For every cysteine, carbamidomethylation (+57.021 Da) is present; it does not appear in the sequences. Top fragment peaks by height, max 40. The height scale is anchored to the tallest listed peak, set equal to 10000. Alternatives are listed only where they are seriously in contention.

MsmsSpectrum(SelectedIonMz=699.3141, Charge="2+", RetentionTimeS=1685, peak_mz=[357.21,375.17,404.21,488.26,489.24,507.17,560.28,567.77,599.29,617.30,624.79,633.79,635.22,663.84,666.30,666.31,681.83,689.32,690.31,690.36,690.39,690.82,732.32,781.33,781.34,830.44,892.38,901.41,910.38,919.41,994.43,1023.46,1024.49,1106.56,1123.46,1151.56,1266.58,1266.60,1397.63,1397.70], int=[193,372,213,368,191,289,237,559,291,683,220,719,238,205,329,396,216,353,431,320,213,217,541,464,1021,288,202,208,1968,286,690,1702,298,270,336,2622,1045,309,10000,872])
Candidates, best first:
1. MDKLEDFDEQK, probability 99%
Calculated mass: 1396.6180 Da; Error: -3.1 ppm; Bond coverage: 8 of 10
Peak identities:
404.21 → y3
666.31 → y5
781.34 → y6
910.38 → y7
1023.46 → y8
1151.56 → y9
1266.58 → y10
633.79 → y10^2+
375.17 → b3
488.26 → b4
617.30 → b5
732.32 → b6
994.43 → b8
1123.46 → b9
892.38 → y7-18
567.77 → y9-17^2+
624.79 → y10-18^2+
599.29 → b5-18
690.31 → precursor-18^2+
1397.63 → precursor
357.21 → int. DKL
507.17 → int. EDFD

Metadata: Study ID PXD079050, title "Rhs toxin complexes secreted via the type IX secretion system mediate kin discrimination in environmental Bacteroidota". The biological material was derived from Chryseobacterium nematophagum. Conditions of this sample: material: culture supernatant (secreted proteins); genotype: wild type; time: overnight culture; extract: TCA precipitation. The digest was prepared with trypsin. Spectrometer: timsTOF HT.